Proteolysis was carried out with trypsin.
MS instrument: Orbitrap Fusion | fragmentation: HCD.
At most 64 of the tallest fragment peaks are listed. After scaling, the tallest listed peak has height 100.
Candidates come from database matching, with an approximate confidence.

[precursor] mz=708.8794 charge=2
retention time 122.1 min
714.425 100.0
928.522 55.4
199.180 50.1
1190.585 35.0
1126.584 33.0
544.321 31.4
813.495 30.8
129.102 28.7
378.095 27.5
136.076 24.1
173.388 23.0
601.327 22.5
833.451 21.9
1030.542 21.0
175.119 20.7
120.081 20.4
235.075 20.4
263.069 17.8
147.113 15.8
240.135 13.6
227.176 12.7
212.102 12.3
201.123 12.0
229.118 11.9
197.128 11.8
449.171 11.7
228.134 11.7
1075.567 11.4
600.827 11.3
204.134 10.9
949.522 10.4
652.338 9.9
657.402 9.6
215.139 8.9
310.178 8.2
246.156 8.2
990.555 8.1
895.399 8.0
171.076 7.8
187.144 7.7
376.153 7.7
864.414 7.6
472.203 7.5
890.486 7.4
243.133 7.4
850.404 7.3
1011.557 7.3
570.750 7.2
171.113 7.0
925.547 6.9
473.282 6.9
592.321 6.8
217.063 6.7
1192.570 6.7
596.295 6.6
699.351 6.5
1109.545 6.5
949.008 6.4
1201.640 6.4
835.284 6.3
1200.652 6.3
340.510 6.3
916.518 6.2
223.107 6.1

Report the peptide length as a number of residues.
Its length is 13 residues.

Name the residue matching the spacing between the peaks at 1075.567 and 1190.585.
Peak-to-peak difference 115.018; matches aspartate (D), residue mass 115.027.

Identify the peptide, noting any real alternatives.
1) LLDM(ox)DVGLANIAR: 0.99

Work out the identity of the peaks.
- 175.119: y1
- 246.156: y2
- 473.282: y4
- 544.321: y5
- 657.402: y6
- 714.425: y7
- 813.495: y8
- 928.522: y9
- 1075.567: y10
- 1190.585: y11
- 652.338: y12++
- 227.176: b2
- 1011.557: y10-CH4SO
- 1126.584: y11-CH4SO
- 199.180: a2
- 376.153: internal-LDM(ox)
- 378.095: internal-DM(ox)D

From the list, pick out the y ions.
y1, y2, y4, y5, y6, y7, y8, y9, y10, y11 and y12.

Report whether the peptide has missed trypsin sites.
Missed sites: 0.